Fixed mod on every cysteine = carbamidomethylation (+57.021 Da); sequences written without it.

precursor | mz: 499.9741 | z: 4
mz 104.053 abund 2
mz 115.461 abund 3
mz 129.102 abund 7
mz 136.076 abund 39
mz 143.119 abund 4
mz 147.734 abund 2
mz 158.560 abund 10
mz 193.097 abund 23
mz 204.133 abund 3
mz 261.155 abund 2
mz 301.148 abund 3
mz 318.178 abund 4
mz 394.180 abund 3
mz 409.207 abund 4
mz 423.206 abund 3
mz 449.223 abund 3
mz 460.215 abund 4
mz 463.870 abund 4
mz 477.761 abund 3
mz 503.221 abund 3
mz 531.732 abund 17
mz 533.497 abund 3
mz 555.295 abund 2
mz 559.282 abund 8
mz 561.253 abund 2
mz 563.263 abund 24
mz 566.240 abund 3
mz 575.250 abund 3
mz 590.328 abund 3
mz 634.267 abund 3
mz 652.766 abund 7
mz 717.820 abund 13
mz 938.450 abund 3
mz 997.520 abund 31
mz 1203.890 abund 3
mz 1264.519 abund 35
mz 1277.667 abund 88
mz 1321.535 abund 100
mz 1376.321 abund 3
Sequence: RSCREGVCGSDGLNMNGK
How sure: almost certain, 99%
Error: -0.0 ppm
Explained intensity: 48%
Backbone bonds with an ion: 10 of 17
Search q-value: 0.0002
Source protein: Succinate dehydrogenase iron-sulfur subunit (sdhB, P07014)
Protein positions: 53-70
Neutral mass: 1995.867 Da
Order taken from the database: R1-V7, G17-K18
Ion assignments: 104.05 immonium M, 129.10 y1-H2O, 204.13 y2, 301.15 y3-NH3, 318.18 y3, 423.21 b7²⁺, 449.22 y4, 503.22 b8²⁺, 531.73 b9²⁺, 563.26 y5, 566.24 b10-H2O²⁺, 575.25 b10²⁺, 652.77 b12-NH3²⁺, 717.82 b13²⁺, 1264.52 b11, 1321.54 b12

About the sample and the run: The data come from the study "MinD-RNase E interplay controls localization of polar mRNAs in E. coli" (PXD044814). Sample species: Escherichia coli. Minicells purified and lysed; anti-GFP pull-down of MS2-GFP-bound mRNA-protein complexes; on-bead trypsin digestion, C18 stage tips; nano-UPLC (Easy-nLC1000) 240-min gradient on Q Exactive Plus, HCD; MaxQuant/Perseus analysis. The sample: strain: chi1488 (minicell-producing); material: minicells (cell poles); extract: anti-GFP pull-down of MS2-GFP-bound RNA, on-bead tryptic digest. Proteins were subjected to digestion with trypsin. Instrument = Q Exactive Plus. These are deconvoluted peaks, so an ion of higher charge, the precursor included, can appear at its 1+ m/z.